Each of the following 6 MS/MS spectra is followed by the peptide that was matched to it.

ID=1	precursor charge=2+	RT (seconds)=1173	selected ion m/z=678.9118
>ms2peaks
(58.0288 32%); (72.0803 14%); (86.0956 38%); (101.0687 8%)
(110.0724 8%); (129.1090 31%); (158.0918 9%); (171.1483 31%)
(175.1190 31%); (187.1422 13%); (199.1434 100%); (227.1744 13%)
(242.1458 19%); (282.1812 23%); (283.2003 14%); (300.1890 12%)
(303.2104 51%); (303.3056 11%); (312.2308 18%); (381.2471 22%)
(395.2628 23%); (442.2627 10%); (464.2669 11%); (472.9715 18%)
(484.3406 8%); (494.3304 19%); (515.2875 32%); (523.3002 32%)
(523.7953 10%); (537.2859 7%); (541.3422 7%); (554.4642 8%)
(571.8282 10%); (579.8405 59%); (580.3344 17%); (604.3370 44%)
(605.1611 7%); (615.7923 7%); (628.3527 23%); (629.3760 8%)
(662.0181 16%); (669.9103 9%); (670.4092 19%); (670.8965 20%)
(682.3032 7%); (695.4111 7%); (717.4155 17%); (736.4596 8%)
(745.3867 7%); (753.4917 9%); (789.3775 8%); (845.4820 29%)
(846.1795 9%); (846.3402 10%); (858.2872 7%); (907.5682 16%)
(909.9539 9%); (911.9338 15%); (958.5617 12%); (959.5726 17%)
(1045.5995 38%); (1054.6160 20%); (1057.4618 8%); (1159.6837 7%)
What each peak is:
72.0803	imm. V
86.0956	imm. L/I
158.0918	y1-NH3
171.1483	a2
175.1190	y1
199.1434	b2
282.1812	internal-VIS-H2O
300.1890	internal-VIS
303.2104	y2
312.2308	b3
381.2471	b4-H2O
442.2627	internal-ISLQ
494.3304	b5-H2O
523.3002	y9²⁺
579.8405	y10²⁺
604.3370	y5
629.3760	y11²⁺
669.9103	prec-H2O²⁺
670.4092	prec-NH3²⁺
717.4155	y6
736.4596	b7-NH3
753.4917	b7
845.4820	y7
907.5682	b9-H2O
958.5617	y8
1045.5995	y9
1054.6160	b10
Potential peptides:
1. VVISLQLTAEKR [99%]
Modified residues: none
Calculated monoisotopic mass: 1355.8136 Da
Error: -3.4 ppm
Bond coverage: 9 of 11

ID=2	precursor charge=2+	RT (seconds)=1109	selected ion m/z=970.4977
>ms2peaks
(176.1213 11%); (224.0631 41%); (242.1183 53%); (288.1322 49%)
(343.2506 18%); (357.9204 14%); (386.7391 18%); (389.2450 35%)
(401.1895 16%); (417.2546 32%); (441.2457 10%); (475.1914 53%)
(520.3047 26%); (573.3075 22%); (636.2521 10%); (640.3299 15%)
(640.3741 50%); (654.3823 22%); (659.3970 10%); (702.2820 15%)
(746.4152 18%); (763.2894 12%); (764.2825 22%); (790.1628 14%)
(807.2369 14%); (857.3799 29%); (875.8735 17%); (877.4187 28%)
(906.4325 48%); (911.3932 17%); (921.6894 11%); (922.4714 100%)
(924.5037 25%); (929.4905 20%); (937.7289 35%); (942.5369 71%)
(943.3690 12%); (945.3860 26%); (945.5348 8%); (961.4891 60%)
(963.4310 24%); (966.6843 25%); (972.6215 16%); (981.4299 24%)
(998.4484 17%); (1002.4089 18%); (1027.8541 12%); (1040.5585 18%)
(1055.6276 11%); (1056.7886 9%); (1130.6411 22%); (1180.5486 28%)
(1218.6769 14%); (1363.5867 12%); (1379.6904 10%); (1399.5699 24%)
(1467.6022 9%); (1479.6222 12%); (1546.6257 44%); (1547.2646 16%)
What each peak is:
288.1322	b3-H2O
417.2546	y3
640.3299	internal-PVSELN
746.4152	y6
942.5369	y8
961.4891	prec-H2O²⁺
981.4299	b10-NH3
998.4484	b10
1055.6276	y9
1218.6769	y10
Potential peptides:
1. ASFGTSGNYIPVSELNRK [90%]
Modified residues: none
Calculated monoisotopic mass: 1938.9799 Da
Error: +0.5 ppm
Bond coverage: 5 of 17
Protein match: Cylicin N-terminal domain-containing protein (LOC100062681, A0A3Q2IFN4)
Protein positions: 9-26
Taxon: Equus caballus

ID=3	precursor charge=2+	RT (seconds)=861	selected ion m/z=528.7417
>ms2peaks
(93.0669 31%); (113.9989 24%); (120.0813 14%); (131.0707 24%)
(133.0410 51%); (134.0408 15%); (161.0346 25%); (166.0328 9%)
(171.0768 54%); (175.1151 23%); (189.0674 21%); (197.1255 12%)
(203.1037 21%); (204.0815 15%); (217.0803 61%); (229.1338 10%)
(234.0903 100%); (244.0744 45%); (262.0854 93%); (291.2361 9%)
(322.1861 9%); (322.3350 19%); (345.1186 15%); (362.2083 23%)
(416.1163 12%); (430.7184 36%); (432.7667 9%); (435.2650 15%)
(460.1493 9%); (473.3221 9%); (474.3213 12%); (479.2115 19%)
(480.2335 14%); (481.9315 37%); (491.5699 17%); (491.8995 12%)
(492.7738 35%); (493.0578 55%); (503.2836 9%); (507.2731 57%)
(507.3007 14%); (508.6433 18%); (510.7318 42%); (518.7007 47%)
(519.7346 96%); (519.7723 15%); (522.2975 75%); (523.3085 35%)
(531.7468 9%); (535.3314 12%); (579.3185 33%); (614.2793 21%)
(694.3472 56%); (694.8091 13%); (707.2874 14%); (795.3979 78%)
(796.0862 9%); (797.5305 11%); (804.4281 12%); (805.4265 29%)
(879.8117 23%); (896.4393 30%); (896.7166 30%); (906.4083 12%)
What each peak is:
120.0813	imm. F
133.0410	a1
175.1151	y1
234.0903	a2
244.0744	b2-H2O
262.0854	b2
322.1861	y2
345.1186	b3-H2O
435.2650	y3
460.1493	b4-H2O
519.7346	prec-H2O²⁺
522.2975	y4
579.3185	y5
694.3472	y6
795.3979	y7
896.4393	y8
Potential peptides:
1. C(+57.02)TTDGSLFR [99%]
Modified residues: carbamidomethylation on C1
Calculated monoisotopic mass: 1055.4706 Da
Error: -1.7 ppm
Bond coverage: 8 of 8

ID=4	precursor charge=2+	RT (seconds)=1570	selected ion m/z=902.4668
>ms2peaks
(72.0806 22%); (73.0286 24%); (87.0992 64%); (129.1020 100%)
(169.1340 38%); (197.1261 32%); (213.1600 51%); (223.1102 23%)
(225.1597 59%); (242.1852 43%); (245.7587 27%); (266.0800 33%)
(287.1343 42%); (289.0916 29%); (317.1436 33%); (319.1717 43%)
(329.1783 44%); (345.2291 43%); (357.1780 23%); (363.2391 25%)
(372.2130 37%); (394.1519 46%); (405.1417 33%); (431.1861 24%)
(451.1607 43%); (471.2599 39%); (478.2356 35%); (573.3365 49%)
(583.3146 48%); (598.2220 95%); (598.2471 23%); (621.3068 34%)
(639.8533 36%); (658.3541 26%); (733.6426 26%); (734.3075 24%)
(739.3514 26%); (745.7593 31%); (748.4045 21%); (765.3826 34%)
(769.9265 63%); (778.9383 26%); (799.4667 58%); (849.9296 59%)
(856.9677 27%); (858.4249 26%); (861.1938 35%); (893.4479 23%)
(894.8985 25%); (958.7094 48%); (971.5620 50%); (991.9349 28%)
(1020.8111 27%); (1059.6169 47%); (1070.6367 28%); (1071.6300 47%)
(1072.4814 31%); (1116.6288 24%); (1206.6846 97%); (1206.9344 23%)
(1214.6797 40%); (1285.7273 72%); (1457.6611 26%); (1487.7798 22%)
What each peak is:
225.1597	b2-NH3
242.1852	b2
266.0800	y2
451.1607	y4
598.2220	y5
769.9265	b14²⁺
799.4667	b8
849.9296	b15²⁺
893.4479	prec-H2O²⁺
1059.6169	b10
1206.6846	b11
Potential peptides:
1. LKSGGKLDFLFFGQC(+57.02)S [90%]
Modified residues: carbamidomethylation on C15
Calculated monoisotopic mass: 1802.9025 Da
Error: +9.1 ppm
Bond coverage: 7 of 15
Protein match: Kazal-like domain-containing protein (LOC106781590, A0A3Q2I1A3)
Protein positions: 154-169
Taxon: Equus caballus

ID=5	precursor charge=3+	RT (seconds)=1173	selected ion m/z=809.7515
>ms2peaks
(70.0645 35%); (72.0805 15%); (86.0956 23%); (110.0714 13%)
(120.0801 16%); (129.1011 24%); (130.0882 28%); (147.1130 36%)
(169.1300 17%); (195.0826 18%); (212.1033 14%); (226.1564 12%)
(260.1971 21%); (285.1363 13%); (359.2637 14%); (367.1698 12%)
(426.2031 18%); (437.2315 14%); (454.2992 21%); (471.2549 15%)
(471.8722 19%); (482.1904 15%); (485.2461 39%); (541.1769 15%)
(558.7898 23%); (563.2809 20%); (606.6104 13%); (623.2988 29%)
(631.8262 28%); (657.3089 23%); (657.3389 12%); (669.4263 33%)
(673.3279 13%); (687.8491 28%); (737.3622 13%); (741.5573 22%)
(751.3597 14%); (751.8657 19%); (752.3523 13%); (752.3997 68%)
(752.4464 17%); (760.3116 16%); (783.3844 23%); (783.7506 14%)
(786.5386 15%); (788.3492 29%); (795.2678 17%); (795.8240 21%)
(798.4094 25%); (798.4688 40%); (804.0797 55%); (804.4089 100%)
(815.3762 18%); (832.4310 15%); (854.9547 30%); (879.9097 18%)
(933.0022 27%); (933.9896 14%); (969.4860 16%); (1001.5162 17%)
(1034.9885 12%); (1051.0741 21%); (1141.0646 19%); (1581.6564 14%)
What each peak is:
70.0645	imm. P
72.0805	imm. V
86.0956	imm. L/I
110.0714	imm. H
120.0801	imm. F
129.1011	y1-H2O
130.0882	y1-NH3
147.1130	y1
212.1033	internal-GGP
260.1971	y2
359.2637	y3
426.2031	b5
485.2461	b10²⁺
558.7898	b11²⁺
623.2988	b12²⁺
669.4263	y7
751.3597	b14²⁺
751.8657	b14²⁺ M+1
752.3997	y21³⁺
798.4094	y14²⁺
798.4688	y8
804.0797	prec-NH3³⁺
804.4089	prec-NH3³⁺ M+1
815.3762	b15²⁺
832.4310	b9
854.9547	y15²⁺
879.9097	b16²⁺
933.0022	y17²⁺
969.4860	b10
1001.5162	y18²⁺
1034.9885	b20²⁺
1051.0741	y19²⁺
1141.0646	b22²⁺
Potential peptides:
1. GDGPVHGVIHFEQQQEGGPVVLK [99%]
Modified residues: none
Calculated monoisotopic mass: 2426.2343 Da
Error: -0.7 ppm
Bond coverage: 15 of 22
Protein match: Superoxide dismutase [Cu-Zn] (SOD1, P00443)
Protein positions: 11-33
Taxon: Equus caballus

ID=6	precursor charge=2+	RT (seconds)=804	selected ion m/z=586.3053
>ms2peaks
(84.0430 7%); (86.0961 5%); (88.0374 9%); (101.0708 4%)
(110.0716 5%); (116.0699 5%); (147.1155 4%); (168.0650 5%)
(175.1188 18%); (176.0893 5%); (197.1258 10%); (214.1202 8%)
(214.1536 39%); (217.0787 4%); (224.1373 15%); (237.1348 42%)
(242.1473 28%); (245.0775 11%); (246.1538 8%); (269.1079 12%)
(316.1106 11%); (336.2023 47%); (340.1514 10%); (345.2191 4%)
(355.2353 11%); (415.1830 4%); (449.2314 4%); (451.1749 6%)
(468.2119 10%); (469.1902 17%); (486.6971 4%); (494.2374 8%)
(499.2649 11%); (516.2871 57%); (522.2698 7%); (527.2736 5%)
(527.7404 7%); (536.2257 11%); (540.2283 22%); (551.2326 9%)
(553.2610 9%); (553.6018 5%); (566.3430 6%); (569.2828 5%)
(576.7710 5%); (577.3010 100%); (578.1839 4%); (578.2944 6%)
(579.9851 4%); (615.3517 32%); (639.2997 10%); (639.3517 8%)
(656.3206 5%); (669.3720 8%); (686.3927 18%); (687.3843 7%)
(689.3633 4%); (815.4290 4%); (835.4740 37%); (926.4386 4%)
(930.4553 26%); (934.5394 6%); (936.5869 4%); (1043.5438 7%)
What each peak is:
84.0430	imm. E-H2O
86.0961	imm. L/I
88.0374	imm. D
101.0708	a1
175.1188	y1
214.1536	a2
224.1373	b2-H2O
242.1473	b2
246.1538	y2
316.1106	internal-DEA
340.1514	b3-NH3
345.2191	y3
468.2119	b4-H2O
469.1902	b4-NH3
499.2649	y5-NH3
516.2871	y5
522.2698	y10²⁺
540.2283	b5-NH3
577.3010	prec-H2O²⁺
615.3517	y6
639.2997	b6-NH3
656.3206	b6
669.3720	y7-NH3
686.3927	y7
815.4290	y8
926.4386	b9
930.4553	y9
1043.5438	y10
Potential peptides:
1. QLDEAVGNVAR [99%]
Modified residues: none
Calculated monoisotopic mass: 1170.5993 Da
Error: -2.8 ppm
Bond coverage: 9 of 10
Protein match: A-kinase anchoring protein 4 (AKAP4, F6Y5Z4)
Protein positions: 827-837
Taxon: Equus caballus

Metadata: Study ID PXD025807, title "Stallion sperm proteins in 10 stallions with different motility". The sample was obtained from Equus caballus. Peptides were generated by digestion with trypsin. Dissociation method: CID.